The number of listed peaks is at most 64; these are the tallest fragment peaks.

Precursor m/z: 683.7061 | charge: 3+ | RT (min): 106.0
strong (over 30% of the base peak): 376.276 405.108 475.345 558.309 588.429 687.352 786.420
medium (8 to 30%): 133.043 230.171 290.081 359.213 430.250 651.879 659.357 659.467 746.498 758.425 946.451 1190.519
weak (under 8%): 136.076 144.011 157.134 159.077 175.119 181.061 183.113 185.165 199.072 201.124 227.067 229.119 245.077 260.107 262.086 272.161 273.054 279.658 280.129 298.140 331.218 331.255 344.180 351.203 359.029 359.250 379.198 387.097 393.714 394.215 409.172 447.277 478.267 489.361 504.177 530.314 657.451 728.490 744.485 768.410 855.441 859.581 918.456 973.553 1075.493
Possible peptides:
#1 [TMT6plex]-EAQEVC[Carbamidomethyl]EDLSALVK[TMT6plex], 99%
Modifications: a TMT 6/10/11-plex tag on the N-terminus, carbamidomethylation on C6 and a TMT 6/10/11-plex tag on K14 | Formula: C82[13C]8H151N19[15N]2O30S | Calculated mass: 2048.0866 Da | Mass error: +4.8 ppm | Bonds covered: 13 of 13 | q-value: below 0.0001 | Protein: Dystonin (Dst, Q91ZU6) | Protein positions: 4726-4739 | Organism: Mus musculus | Measured neutral mass: 2048.096 Da | Residues whose order the peaks leave open: none
Peak annotations: 376.276 (y1), 475.345 (y2), 588.429 (y3), 659.467 (y4), 746.498 (y5), 859.581 (y6), 359.213 (b1), 430.250 (b2), 558.309 (b3), 687.352 (b4), 786.420 (b5), 946.451 (b6), 1075.493 (b7), 1190.519 (b8), 359.250 (y1-17), 728.490 (y5-18), 768.410 (b5-18), 331.218 (a1), 530.314 (a3), 659.357 (a4), 758.425 (a5), 918.456 (a6), 159.077 (int SA), 183.113 (int LS-18), 201.124 (int LS), 227.067 (int ED-18), 229.119 (int EV), 245.077 (int ED), 260.107 (int VC[Carbamidomethyl]), 262.086 (int C[Carbamidomethyl]E-28), 272.161 (int LSA), 290.081 (int C[Carbamidomethyl]E), 387.097 (int C[Carbamidomethyl]ED-18), 405.108 (int C[Carbamidomethyl]ED), 504.177 (int VC[Carbamidomethyl]ED), 133.043 (Imm-C(cam)), 230.171 (cleaved tag)

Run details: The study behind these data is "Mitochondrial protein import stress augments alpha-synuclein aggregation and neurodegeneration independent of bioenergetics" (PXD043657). The analysed material came from Mus musculus. The sample: material: spinal cord, Triton X-100 insoluble fraction; extract: 0.5% Triton X-100 insoluble fraction. The proteins had been digested by trypsin. Measurements were performed with Orbitrap Fusion Lumos as the instrument.